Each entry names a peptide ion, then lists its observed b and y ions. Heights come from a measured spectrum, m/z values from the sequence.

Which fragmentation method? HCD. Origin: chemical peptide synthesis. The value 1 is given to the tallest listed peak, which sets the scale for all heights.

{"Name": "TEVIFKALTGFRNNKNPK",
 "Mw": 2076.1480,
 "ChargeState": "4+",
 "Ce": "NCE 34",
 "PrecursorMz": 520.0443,
 "peak_mz": [874.502,817.960,744.426,714.389,680.378,659.374,644.860,616.360,590.318,588.318,583.337,545.642,537.794,496.620,443.250,358.208,330.166,244.166,231.098,147.113],
 "intensity": [0.10,0.63,0.64,0.07,1.00,0.23,0.38,0.68,0.05,0.48,0.39,0.33,0.15,0.25,0.06,0.16,0.21,0.83,0.99,0.92],
 "ion": ["y15++","y14++","y13++","y6+","y12++","y17+++","y11++","y16+++","b5+","y10++","y15+++","y14+++","y9++","y13+++","b4+","y3+","b3+","y2+","b2+","y1+"]}

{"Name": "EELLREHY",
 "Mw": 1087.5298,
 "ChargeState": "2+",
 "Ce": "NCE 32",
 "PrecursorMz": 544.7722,
 "peak_mz": [959.495,907.463,830.452,770.404,717.368,641.362,604.284,480.251,454.235,415.730,372.177,319.140,259.092,182.081],
 "intensity": [0.15,0.23,0.73,0.35,0.54,0.15,0.27,0.15,0.50,0.19,0.12,0.27,0.42,1.00],
 "ion": ["y7+","b7+","y6+","b6+","y5+","b5+","y4+","y7++","b7++","y6++","b3+","y2+","b2+","y1+"]}

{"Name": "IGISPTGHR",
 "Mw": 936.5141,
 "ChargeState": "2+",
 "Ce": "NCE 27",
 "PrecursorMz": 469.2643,
 "peak_mz": [824.437,767.416,763.410,654.332,567.300,470.247,412.722,384.212,371.229,369.199,327.670,312.178,284.197,284.154,235.627,175.119,171.113],
 "intensity": [0.43,0.13,0.01,0.96,1.00,0.07,0.27,0.12,0.13,0.05,0.37,0.02,0.12,0.33,0.01,0.06,0.17],
 "ion": ["y8+","y7+","b8+","y6+","y5+","y4+","y8++","y7++","b4+","y3+","y6++","y2+","b3+","y5++","y4++","y1+","b2+"]}

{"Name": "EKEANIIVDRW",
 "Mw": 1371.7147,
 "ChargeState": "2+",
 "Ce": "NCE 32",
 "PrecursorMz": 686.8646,
 "peak_mz": [1115.584,1012.531,986.542,915.505,897.504,801.462,798.436,688.378,685.352,622.343,584.820,575.294,572.267,476.225,458.225,387.187,361.198,258.145,205.097],
 "intensity": [0.79,0.01,0.62,0.49,0.02,0.43,0.03,1.00,0.07,0.19,0.05,0.45,0.04,0.17,0.08,0.27,0.29,0.11,0.05],
 "ion": ["y9+","b9+","y8+","y7+","b8+","y6+","b7+","y5+","b6+","y10++","b10++","y4+","b5+","y3+","b4+","b3+","y2+","b2+","y1+"]}

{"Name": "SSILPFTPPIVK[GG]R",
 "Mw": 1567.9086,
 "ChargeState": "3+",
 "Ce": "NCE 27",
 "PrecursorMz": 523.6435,
 "peak_mz": [1168.684,1071.631,924.562,823.515,746.408,726.462,645.361,641.388,629.409,584.846,516.325,498.292,462.785,417.257,412.261,401.239,363.735,288.155,175.119,175.071],
 "intensity": [0.02,0.04,0.15,0.54,0.06,0.35,0.04,0.19,0.04,0.45,0.07,0.02,0.07,0.03,1.00,0.11,0.08,0.22,0.02,0.07],
 "ion": ["y9+","y8+","y7+","y6+","b7+","y5+","b6+","y10++","y4+","y9++","y3+","b5+","y7++","y2+","y6++","b4+","y5++","b3+","y1+","b2+"]}

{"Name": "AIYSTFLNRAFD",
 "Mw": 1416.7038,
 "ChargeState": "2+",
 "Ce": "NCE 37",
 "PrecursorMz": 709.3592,
 "peak_mz": [1233.590,1137.605,1070.526,1066.568,983.495,882.447,735.378,683.340,622.294,508.251,441.727,435.224,352.150,348.192,281.113,185.128,134.045],
 "intensity": [0.71,0.04,1.00,0.12,0.65,0.92,0.78,0.02,0.62,0.19,0.03,0.04,0.04,0.18,0.18,0.86,0.04],
 "ion": ["y10+","b10+","y9+","b9+","y8+","y7+","y6+","b6+","y5+","y4+","y7++","b4+","y3+","b3+","y2+","b2+","y1+"]}

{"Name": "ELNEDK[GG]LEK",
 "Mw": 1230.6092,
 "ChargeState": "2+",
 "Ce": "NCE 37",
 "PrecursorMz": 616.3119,
 "peak_mz": [989.490,875.447,843.384,746.404,631.377,601.246,389.239,357.177,276.155,243.134,147.113],
 "intensity": [0.98,0.53,0.16,0.72,0.52,0.12,0.48,0.09,0.34,0.31,1.00],
 "ion": ["y7+","y6+","b6+","y5+","y4+","b5+","y3+","b3+","y2+","b2+","y1+"]}

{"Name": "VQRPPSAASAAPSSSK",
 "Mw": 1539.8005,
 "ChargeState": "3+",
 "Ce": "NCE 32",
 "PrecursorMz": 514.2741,
 "peak_mz": [1157.580,1036.553,965.516,963.474,894.479,807.447,805.405,736.410,734.368,721.373,665.373,657.344,647.336,579.293,576.299,518.780,505.262,483.262,481.288,447.743,408.209,404.227,384.235,368.709,367.688,333.190,321.177,288.653,253.134,241.148,234.145,228.134,147.113],
 "intensity": [0.01,0.03,0.04,0.02,0.06,0.19,0.12,0.36,0.45,0.24,0.13,0.27,0.34,0.04,0.41,0.03,1.00,0.06,0.03,0.13,0.08,0.14,0.09,0.14,0.02,0.08,0.09,0.06,0.17,0.01,0.05,0.07,0.03],
 "ion": ["y13+","b11+","b10+","y11+","b9+","b8+","y9+","b7+","y8+","y15++","b6+","y14++","y7+","y13++","y6+","b11++","y5+","b10++","b4+","b9++","y4+","b8++","b3+","b7++","y8++","b6++","y3+","y6++","y5++","b4++","y2+","b2+","y1+"]}

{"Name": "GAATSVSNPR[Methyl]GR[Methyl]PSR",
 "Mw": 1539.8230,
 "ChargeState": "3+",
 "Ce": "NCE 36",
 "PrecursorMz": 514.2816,
 "peak_mz": [706.889,671.371,640.347,620.847,577.331,527.797,293.675,200.103,175.119,129.066],
 "intensity": [0.70,0.87,0.07,1.00,0.26,0.29,0.04,0.29,0.13,0.62],
 "ion": ["y13++","y12++","b13++","y11++","y10++","y9++","y5++","b3+","y1+","b2+"]}